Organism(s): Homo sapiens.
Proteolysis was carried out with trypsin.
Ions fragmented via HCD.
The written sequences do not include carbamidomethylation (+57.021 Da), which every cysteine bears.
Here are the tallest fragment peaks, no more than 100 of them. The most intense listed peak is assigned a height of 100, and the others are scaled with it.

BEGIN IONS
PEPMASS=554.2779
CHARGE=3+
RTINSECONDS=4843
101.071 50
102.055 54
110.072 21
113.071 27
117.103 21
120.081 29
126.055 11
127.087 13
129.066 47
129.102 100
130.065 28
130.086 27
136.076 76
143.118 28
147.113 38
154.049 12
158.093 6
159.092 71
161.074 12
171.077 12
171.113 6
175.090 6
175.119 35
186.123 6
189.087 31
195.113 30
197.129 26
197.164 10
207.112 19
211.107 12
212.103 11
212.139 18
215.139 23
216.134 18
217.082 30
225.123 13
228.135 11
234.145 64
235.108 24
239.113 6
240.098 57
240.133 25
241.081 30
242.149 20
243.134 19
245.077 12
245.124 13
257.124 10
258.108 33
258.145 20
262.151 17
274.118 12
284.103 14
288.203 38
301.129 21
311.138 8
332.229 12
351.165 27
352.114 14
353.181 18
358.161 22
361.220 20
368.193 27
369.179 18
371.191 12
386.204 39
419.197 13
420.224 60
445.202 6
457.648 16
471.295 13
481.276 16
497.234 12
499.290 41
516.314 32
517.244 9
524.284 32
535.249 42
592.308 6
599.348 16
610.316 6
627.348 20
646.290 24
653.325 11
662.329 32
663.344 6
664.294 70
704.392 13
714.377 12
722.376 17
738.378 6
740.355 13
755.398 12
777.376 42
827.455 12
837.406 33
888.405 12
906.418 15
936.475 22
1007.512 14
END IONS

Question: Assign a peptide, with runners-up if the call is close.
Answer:
1) KEQLQQEIEDWSK	99%

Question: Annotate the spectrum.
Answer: 101.071 [Q immonium]; 102.055 [E immonium]; 129.102 [y1-18]; 130.086 [y1-17]; 147.113 [y1]; 159.092 [W immonium]; 216.134 [y2-18]; 234.145 [y2]; 240.133 [b2-18]; 258.145 [b2]; 353.181 [internal-EQL-18]; 358.161 [internal-IED]; 368.193 [b3-18]; 369.179 [b3-17]; 371.191 [internal-EQL]; 386.204 [b3]; 420.224 [y3]; 445.202 [y7-17^2+]; 471.295 [a4]; 481.276 [b4-18]; 499.290 [b4]; 517.244 [y4-18]; 535.249 [y4]; 599.348 [a5]; 610.316 [b5-17]; 627.348 [b5]; 646.290 [y5-18]; 664.294 [y5]; 738.378 [b6-17]; 755.398 [b6]; 777.376 [y6]; 888.405 [y7-18]; 906.418 [y7]

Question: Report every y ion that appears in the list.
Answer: y1, y2, y3, y4, y5, y6 and y7.